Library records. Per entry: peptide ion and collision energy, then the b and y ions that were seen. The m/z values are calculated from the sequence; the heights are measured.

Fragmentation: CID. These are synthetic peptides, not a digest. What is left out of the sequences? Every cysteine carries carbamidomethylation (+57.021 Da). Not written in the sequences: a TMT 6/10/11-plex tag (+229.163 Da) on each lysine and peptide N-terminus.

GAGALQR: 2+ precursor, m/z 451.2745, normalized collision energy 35
599.371 | 1.00 (b5)
727.430 | 0.85 (b6)
486.287 | 0.81 (b4)
175.119 | 0.63 (y1)
415.250 | 0.35 (b3)
487.299 | 0.21 (y4)
358.229 | 0.19 (b2)
544.320 | 0.19 (y5)
303.178 | 0.15 (y2)
416.262 | 0.13 (y3)
615.357 | 0.12 (y6)
287.192 | 0.10 (b1)
244.153 | 0.06 (y4^2)
272.664 | 0.04 (y5^2)
308.182 | 0.04 (y6^2)

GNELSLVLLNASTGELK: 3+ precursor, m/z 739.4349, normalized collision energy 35
376.276 | 1.00 (y1)
675.424 | 0.75 (y4)
489.360 | 0.60 (y2)
942.546 | 0.43 (b7)
863.504 | 0.40 (y6)
1168.714 | 0.33 (b9)
618.402 | 0.28 (y3)
776.472 | 0.25 (y5)
1055.630 | 0.20 (b8)
843.477 | 0.18 (b6)
934.541 | 0.12 (y7)
1048.584 | 0.12 (y8)
643.361 | 0.08 (b4)
1282.757 | 0.08 (b10)
1353.794 | 0.08 (b11)
787.472 | 0.05 (y13^2)
524.795 | 0.03 (y8^2)
530.277 | 0.03 (b3)
581.337 | 0.03 (y9^2)
637.880 | 0.03 (y10^2)
1161.668 | 0.03 (y9)

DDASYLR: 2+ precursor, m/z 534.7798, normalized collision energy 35
609.336 | 1.00 (y5)
460.224 | 0.90 (b2)
781.357 | 0.60 (b5)
894.441 | 0.38 (b6)
724.362 | 0.26 (y6)
618.293 | 0.22 (b4)
175.119 | 0.15 (y1)
345.197 | 0.15 (b1)
451.266 | 0.03 (y3)
288.203 | 0.02 (y2)
362.685 | 0.02 (y6^2)

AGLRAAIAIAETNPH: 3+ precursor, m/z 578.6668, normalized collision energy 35
741.435 | 1.00 (b13^2)
633.890 | 0.28 (b11^2)
684.414 | 0.22 (b12^2)
533.850 | 0.14 (b9^2)
253.130 | 0.09 (y2)
789.962 | 0.06 (b14^2)
477.308 | 0.05 (b8^2)
468.220 | 0.03 (y4)
668.300 | 0.02 (y6)
781.384 | 0.02 (y7)
314.211 | 0.01 (b4^2)
441.790 | 0.01 (b7^2)
1066.693 | 0.01 (b9)

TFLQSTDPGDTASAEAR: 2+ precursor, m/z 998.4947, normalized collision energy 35
974.454 | 1.00 (y10)
1022.536 | 0.84 (b7)
1291.637 | 0.13 (b10)
719.429 | 0.09 (b4)
591.370 | 0.07 (b3)
478.286 | 0.05 (b2)
1277.560 | 0.05 (y13)
806.461 | 0.04 (b5)
1750.833 | 0.03 (b15)
331.218 | 0.02 (b1)
1089.481 | 0.02 (y11)
1190.528 | 0.02 (y12)
1405.619 | 0.02 (y14)
1518.703 | 0.02 (y15)
1665.771 | 0.02 (y16)
1821.870 | 0.01 (b16)

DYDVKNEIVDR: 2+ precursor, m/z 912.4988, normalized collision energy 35
740.404 | 1.00 (y10^2)
1649.879 | 0.52 (b10)
623.287 | 0.51 (b3)
825.443 | 0.47 (b10^2)
1201.710 | 0.46 (y8)
601.359 | 0.22 (y8^2)
718.395 | 0.14 (b8^2)
502.298 | 0.13 (y4)
1322.699 | 0.13 (b7)
767.930 | 0.11 (b9^2)
597.332 | 0.09 (b6^2)
745.384 | 0.09 (y6)
1435.783 | 0.09 (b8)
661.853 | 0.08 (b7^2)
1479.800 | 0.08 (y10)
1316.737 | 0.06 (y9)
345.197 | 0.05 (b1)
722.356 | 0.05 (b4)
1079.614 | 0.05 (b5)
1102.642 | 0.05 (y7)
658.872 | 0.04 (y9^2)
540.310 | 0.03 (b5^2)
1193.657 | 0.03 (b6)
1534.852 | 0.03 (b9)
508.260 | 0.02 (b2)
631.341 | 0.02 (y5)
373.196 | 0.01 (y6^2)
389.214 | 0.01 (y3)

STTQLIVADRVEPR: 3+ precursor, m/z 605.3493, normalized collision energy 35
771.938 | 1.00 (b12^2)
272.172 | 0.17 (y2)
328.696 | 0.05 (y5^2)
760.440 | 0.03 (b5)
1158.657 | 0.03 (b9)
647.356 | 0.02 (b4)
657.883 | 0.02 (b10^2)
707.417 | 0.02 (b11^2)
749.423 | 0.02 (y13^2)
873.524 | 0.01 (b6)

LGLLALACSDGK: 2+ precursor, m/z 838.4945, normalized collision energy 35
433.297 | 1.00 (y2)
1243.692 | 0.92 (b10)
810.565 | 0.67 (b6)
697.481 | 0.66 (b5)
626.444 | 0.60 (b4)
866.424 | 0.59 (y6)
1050.545 | 0.55 (y8)
513.360 | 0.45 (b3)
979.508 | 0.44 (y7)
1163.629 | 0.43 (y9)
795.387 | 0.41 (y5)
881.602 | 0.37 (b7)
400.276 | 0.27 (b2)
1333.735 | 0.22 (y11)
635.356 | 0.15 (y4)
1041.633 | 0.12 (b8)
1276.713 | 0.11 (y10)
343.254 | 0.10 (b1)
548.324 | 0.06 (y3)
376.276 | 0.05 (y1)
433.716 | 0.04 (y6^2)
1128.665 | 0.04 (b9)
1300.713 | 0.04 (b11)
490.258 | 0.01 (y7^2)

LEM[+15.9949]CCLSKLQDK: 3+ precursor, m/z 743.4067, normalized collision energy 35
376.276 | 1.00 (y1)
926.972 | 0.79 (b11^2)
805.444 | 0.42 (y9^2)
619.332 | 0.27 (b3)
472.297 | 0.25 (b2)
943.483 | 0.24 (y11^2)
588.871 | 0.22 (y6^2)
732.445 | 0.19 (y4)
878.962 | 0.18 (y10^2)
545.355 | 0.16 (y5^2)
491.303 | 0.15 (y2)
343.254 | 0.12 (b1)
645.413 | 0.12 (y7^2)
725.429 | 0.12 (y8^2)
748.887 | 0.12 (b8^2)
869.459 | 0.12 (b10^2)
1052.478 | 0.04 (b6)
1176.735 | 0.04 (y6)
939.394 | 0.03 (b5)
1089.703 | 0.03 (y5)
1139.510 | 0.03 (b7)
779.363 | 0.01 (b4)

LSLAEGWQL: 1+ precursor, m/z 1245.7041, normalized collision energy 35
1114.609 | 1.00 (b8)
986.551 | 0.74 (b7)
743.450 | 0.64 (b5)
800.472 | 0.52 (b6)
614.407 | 0.32 (b4)
543.370 | 0.21 (b3)
430.286 | 0.12 (b2)
903.457 | 0.02 (y8)

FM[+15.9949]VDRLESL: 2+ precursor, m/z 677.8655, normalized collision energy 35
568.802 | 1.00 (b7^2)
617.362 | 1.00 (y5)
738.369 | 0.67 (b4)
612.318 | 0.33 (b8^2)

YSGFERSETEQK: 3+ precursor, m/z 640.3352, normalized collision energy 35
763.886 | 1.00 (y11^2)
618.325 | 0.95 (y8^2)
553.804 | 0.90 (y7^2)
504.334 | 0.86 (y2)
593.291 | 0.71 (b8^2)
485.253 | 0.67 (b6^2)
734.425 | 0.62 (y4)
813.398 | 0.48 (b5)
376.276 | 0.38 (y1)
708.336 | 0.38 (b10^2)
633.377 | 0.29 (y3)
772.365 | 0.29 (b11^2)
950.499 | 0.29 (y6)
393.234 | 0.24 (b1)
684.355 | 0.24 (b4)
720.370 | 0.19 (y10^2)
480.266 | 0.14 (b2)
537.287 | 0.14 (b3)
863.467 | 0.14 (y5)
528.769 | 0.10 (b7^2)
691.859 | 0.05 (y9^2)

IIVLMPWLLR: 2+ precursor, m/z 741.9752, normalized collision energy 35
1140.696 | 1.00 (y9)
668.491 | 0.87 (b4)
799.531 | 0.85 (b5)
555.407 | 0.71 (b3)
343.254 | 0.67 (b1)
456.338 | 0.65 (b2)
1027.612 | 0.56 (y8)
684.419 | 0.54 (y5)
815.460 | 0.54 (y6)
928.544 | 0.52 (y7)
1308.832 | 0.15 (b9)
1082.663 | 0.13 (b7)
401.287 | 0.12 (y3)
587.366 | 0.12 (y4)
896.584 | 0.12 (b6)
342.713 | 0.08 (y5^2)
570.852 | 0.08 (y9^2)
514.310 | 0.06 (y8^2)

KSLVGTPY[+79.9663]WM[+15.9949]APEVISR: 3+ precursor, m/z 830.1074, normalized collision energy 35
801.855 | 1.00 (y13^2)
443.810 | 0.42 (b4^2)
522.845 | 0.42 (b6^2)
722.820 | 0.33 (y11^2)
886.613 | 0.33 (b4)
700.399 | 0.28 (y6)
771.436 | 0.21 (y7)
394.276 | 0.19 (b3^2)
1104.551 | 0.16 (y9)
472.321 | 0.15 (b5^2)
1044.682 | 0.14 (b6)
1444.633 | 0.14 (y11)
787.544 | 0.12 (b3)
474.303 | 0.11 (y4)
785.925 | 0.09 (b9^2)
1157.602 | 0.09 (b16^2)
773.344 | 0.08 (y12^2)
894.962 | 0.08 (b11^2)
859.443 | 0.07 (b10^2)
1008.009 | 0.06 (b13^2)
692.886 | 0.05 (b8^2)
918.471 | 0.05 (y8)
375.235 | 0.04 (y3)
337.734 | 0.03 (b2^2)
587.428 | 0.03 (b1)
674.294 | 0.03 (y10^2)
674.460 | 0.03 (b2)
851.389 | 0.03 (y14^2)
943.634 | 0.03 (b5)
1057.544 | 0.03 (b14^2)
1347.580 | 0.03 (y10)
262.151 | 0.02 (y2)
603.346 | 0.02 (y5)
1114.086 | 0.02 (b15^2)
294.218 | 0.01 (b1^2)
459.739 | 0.01 (y8^2)
571.371 | 0.01 (b7^2)
1602.702 | 0.01 (y13)